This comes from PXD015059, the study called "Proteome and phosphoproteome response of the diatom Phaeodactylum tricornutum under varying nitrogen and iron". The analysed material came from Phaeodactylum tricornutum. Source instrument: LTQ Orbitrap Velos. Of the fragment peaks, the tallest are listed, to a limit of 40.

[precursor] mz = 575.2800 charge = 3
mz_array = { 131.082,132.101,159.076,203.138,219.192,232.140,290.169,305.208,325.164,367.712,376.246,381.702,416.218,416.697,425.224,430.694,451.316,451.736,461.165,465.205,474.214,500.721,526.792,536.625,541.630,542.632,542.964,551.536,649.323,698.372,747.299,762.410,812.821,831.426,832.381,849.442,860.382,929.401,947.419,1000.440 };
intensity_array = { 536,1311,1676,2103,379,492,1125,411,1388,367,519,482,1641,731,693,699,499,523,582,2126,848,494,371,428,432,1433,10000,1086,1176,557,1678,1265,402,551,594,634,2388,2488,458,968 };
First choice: unknown
Precursor neutral mass: 1722.818 Da